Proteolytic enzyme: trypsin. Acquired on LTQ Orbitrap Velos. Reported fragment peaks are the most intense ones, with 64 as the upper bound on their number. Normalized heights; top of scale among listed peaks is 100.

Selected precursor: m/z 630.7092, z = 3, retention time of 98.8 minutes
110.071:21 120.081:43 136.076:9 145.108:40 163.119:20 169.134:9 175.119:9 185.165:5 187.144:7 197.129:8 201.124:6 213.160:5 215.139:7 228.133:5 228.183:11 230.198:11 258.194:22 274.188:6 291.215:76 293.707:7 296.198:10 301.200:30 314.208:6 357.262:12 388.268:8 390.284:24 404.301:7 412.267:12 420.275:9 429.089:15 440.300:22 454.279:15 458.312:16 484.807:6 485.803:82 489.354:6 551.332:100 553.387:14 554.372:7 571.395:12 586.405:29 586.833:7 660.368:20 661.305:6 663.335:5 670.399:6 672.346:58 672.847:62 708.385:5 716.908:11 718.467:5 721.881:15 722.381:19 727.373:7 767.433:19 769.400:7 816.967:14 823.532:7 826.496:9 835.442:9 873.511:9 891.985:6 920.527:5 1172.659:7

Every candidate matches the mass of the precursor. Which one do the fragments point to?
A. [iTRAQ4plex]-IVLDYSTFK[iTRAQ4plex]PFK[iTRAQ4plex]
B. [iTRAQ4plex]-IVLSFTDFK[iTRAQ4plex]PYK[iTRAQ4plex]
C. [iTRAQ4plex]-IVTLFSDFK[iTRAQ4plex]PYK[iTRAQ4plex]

C = [iTRAQ4plex]-IVTLFSDFK[iTRAQ4plex]PYK[iTRAQ4plex]. The b and y ion matches total 5 for A, 12 for B and 19 for C.

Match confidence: 99%
Fragment ions: F immonium (120.081) | Y immonium (136.076) | cleaved tag (145.108) | internal TL-CO (187.144) | internal TL-H2O (197.129) | internal VT (201.124) | internal TL (215.139) | a1 (230.198) | b1 (258.194) | y1-NH3 (274.188) | y1 (291.215) | internal VTL-H2O (296.198) | internal VTL (314.208) | b2 (357.262) | y4++ (412.267) | internal FK[iTRAQ4plex] (420.275) | b3-H2O (440.300) | y2 (454.279) | b3 (458.312) | y5++ (485.803) | y3 (551.332) | b4-H2O (553.387) | b4 (571.395) | y7++ (586.833) | y8++ (660.368) | b9++ (670.399) | y9++ (716.908) | b5 (718.467) | y10++ (767.433) | y11++ (816.967) | y4 (823.532) | b7 (920.527) | y7 (1172.659)